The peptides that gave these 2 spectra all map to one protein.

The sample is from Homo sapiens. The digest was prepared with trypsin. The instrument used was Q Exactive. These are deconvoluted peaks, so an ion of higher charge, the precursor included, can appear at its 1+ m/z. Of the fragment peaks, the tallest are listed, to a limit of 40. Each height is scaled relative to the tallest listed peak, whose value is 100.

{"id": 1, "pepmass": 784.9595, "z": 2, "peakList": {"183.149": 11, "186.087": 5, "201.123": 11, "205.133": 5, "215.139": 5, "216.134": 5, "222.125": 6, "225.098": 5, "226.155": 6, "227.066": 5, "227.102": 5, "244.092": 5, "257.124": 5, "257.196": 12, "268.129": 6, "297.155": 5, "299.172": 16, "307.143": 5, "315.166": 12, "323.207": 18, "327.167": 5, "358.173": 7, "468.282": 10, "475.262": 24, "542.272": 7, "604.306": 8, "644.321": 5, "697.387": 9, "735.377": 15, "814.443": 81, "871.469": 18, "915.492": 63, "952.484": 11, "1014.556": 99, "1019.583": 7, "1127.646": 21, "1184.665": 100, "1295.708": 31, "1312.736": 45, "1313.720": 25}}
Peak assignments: internal QG at 186.087, internal VT at 201.123, b(2)+ at 257.196, internal QGI at 299.172, y(4)+ at 475.262, y(5)+ at 604.306, y(7)+ at 814.443, y(8)+ at 915.492, y(9)+ at 1014.556, y(10)+ at 1127.646, y(11)+ at 1184.665, y(12)-NH3+ at 1295.708, y(12)+ at 1312.736
Putative peptide: KKQGIVTPIEAQTR, probability 99%

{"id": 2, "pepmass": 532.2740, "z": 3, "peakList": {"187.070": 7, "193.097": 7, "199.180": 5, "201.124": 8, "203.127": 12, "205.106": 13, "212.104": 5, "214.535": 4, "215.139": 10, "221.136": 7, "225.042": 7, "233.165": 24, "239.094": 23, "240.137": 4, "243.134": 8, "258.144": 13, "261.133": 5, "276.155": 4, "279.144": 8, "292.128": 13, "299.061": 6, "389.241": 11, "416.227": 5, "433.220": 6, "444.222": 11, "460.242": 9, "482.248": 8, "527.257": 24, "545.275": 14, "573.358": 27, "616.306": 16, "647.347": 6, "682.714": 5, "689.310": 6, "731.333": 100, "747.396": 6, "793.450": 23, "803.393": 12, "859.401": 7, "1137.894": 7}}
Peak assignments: internal AD at 187.070, internal LE-CO at 215.139, internal LE at 243.134, y(2)-H2O+ at 258.144, y(2)+ at 276.155, internal AGY at 292.128, y(3)+ at 389.241, a(4)+ at 416.227, b(4)+ at 444.222, b(5)-H2O+ at 527.257, b(5)+ at 545.275, y(5)+ at 573.358, b(6)+ at 616.306, b(7)+ at 731.333, y(7)+ at 793.450, b(9)+ at 859.401
Putative peptide: RESATADAGYAILEK, probability 99%

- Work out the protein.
  RNA-binding protein 10 (RBM10, P98175).

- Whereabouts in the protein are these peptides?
  RESATADAGYAILEK (685-699), KKQGIVTPIEAQTR (880-893).

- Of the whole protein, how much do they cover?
  29 of its 930 residues (3%).